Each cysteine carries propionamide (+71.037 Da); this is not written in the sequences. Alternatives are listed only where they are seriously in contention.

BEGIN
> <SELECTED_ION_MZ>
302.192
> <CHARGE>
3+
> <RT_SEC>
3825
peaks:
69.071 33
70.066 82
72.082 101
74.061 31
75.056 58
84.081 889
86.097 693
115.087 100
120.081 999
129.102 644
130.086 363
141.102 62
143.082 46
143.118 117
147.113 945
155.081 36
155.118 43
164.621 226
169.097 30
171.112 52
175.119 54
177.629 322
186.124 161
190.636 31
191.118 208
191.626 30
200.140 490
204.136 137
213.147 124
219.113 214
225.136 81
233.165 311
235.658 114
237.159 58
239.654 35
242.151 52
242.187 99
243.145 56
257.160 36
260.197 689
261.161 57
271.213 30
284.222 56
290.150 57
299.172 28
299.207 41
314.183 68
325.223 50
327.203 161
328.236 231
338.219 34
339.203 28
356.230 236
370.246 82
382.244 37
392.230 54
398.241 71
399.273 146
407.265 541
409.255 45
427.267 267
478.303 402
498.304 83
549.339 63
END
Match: GKGLAAFLK, probability 0.99
PTMs: none | Calculated monoisotopic mass: 903.5542 Da | Explained intensity: 80% | Cleavages seen: 7 of 8 | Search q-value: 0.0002 | Protein match: Splicing factor 3B subunit 1 (SF3B1, O75533) | Position in protein: 740-748 | Organism: Homo sapiens | Order not shown by the fragments: G1-K2
Peak labels: 120.081 -> imm. F, 147.113 -> y1, 84.081 -> imm. K-NH3, 86.097 -> imm. L/I, 260.197 -> y2, 129.102 -> y1-H2O, 407.265 -> y3, 478.303 -> y4, 130.086 -> y1-NH3, 233.165 -> internal-FL-CO, 427.267 -> b5, 356.230 -> b4, 328.236 -> a4, 219.113 -> internal-AF, 191.118 -> internal-AF-CO, 186.124 -> b2, 399.273 -> a5, 204.136 -> y3++, 143.118 -> internal-GL-CO, 115.087 -> internal-AA-CO, 242.187 -> y2-H2O, 498.304 -> b6, 370.246 -> internal-KGLA, 225.136 -> b3-H2O, 314.183 -> b7-H2O++, 549.339 -> y5, 290.150 -> internal-AAF, 261.161 -> internal-FL, 243.145 -> b3, 171.112 -> internal-GL, 242.151 -> internal-GLA, 143.082 -> internal-AA, 409.255 -> b5-H2O, 299.207 -> internal-KGL, 239.654 -> y4++, 338.219 -> b4-H2O, 74.061 -> y1++, 169.097 -> b2-NH3, 339.203 -> b4-NH3

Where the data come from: The sample is from Homo sapiens. Peptides were generated by digestion with trypsin. The peptide ions were fragmented by HCD; the mass spectrometer was Q Exactive HF.